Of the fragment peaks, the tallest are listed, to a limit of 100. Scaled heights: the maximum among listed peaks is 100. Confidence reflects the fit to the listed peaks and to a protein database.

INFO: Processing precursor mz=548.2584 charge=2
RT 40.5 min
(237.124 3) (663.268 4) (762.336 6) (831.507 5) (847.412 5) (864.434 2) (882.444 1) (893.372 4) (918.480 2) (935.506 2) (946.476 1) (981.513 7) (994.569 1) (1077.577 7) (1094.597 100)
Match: HAMEGHVMIA 90%
Modified residues: none
Calculated mass: 1094.5001 Da
Matched intensity: 9%
Backbone bonds with an ion: 3 of 9
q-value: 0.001
Taxon: Homo sapiens
Order not fixed by the main ion series: H1-H6, I9-A10
Peak identities:
| m/z | ion |
|---|---|
| 663.268 | b6 |
| 762.336 | b7 |
| 893.372 | b8 |

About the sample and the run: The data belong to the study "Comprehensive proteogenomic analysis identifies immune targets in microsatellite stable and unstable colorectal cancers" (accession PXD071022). organism=Homo sapiens. Sample conditions: material: primary tumor tissue (colon); clinical group: colorectal adenocarcinoma; extract: HLA class I peptides (W6/32 immunoprecipitation). The peptides under study were measured in the absence of a protease digestion step. Mass spectrometer used: Orbitrap Ascend.